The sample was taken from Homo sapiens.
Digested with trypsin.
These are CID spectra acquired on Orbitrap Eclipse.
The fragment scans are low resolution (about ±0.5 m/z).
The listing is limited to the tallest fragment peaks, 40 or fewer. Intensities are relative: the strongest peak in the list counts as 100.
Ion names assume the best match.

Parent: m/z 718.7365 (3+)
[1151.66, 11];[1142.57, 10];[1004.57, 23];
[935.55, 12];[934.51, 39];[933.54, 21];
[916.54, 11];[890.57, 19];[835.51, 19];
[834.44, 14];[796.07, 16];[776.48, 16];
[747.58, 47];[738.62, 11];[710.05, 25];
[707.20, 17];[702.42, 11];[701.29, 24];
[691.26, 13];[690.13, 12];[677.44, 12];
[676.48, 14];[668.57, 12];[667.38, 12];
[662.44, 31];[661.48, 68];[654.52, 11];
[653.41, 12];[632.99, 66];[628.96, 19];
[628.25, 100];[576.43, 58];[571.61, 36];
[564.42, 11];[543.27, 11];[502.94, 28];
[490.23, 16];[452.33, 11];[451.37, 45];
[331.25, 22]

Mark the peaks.
451.37 [y1]; 564.42 [y2]; 661.48 [y3]; 331.25 [y3²⁺]; 776.48 [y4]; 890.57 [y5]; 1004.57 [b6]; 502.94 [b6²⁺]; 1151.66 [b7]; 632.99 [b8²⁺]; 690.13 [b9²⁺]; 747.58 [b10²⁺]; 796.07 [b11²⁺]; 738.62 [b10-H2O²⁺]; 452.33 [y1 isotope]; 662.44 [y3 isotope]

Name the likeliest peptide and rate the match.
[+304.2071]-VDNLEEFLNDPLK[+304.2071]
Certainty: high

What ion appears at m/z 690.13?
The peak at m/z 690.13 comes from b9²⁺, that is, the first 9 residues (VDNLEEFLN), charge 2+.

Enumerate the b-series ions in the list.
b6, b7, b8, b9, b10 and b11.

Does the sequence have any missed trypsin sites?
Zero.

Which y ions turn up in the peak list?
y1, y2, y3, y4 and y5.